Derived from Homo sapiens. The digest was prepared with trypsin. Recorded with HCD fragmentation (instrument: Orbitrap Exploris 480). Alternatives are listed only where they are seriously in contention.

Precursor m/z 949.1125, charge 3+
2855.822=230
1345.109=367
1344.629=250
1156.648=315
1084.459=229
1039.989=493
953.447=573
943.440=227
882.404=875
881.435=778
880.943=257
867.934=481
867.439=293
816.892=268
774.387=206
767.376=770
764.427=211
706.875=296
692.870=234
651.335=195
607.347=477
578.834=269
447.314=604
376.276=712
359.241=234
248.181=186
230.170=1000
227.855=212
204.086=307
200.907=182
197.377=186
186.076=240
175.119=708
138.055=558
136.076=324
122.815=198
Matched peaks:
imm. Y 136.076
cleaved tag 230.170
y1 376.276
y2 447.314
y3 607.347
b10^2 706.875
y4 767.376
b12^2 816.892
b13^2 881.435
y5 882.404
p-17^3 943.440
y6 953.447
b16^2 1039.989
y7 1084.459
Candidate: [TMT6plex]-LC[Carbamidomethyl]TVATLRETYGEMADC[Carbamidomethyl]C[Carbamidomethyl]AK[TMT6plex], carrying a potassium ion in place of a proton (+37.956 Da) at an undetermined site
ID confidence: tentative, 40%
Alternative assignments: another sequence or form [tentative, 60%]
Observed mass: 2844.316 Da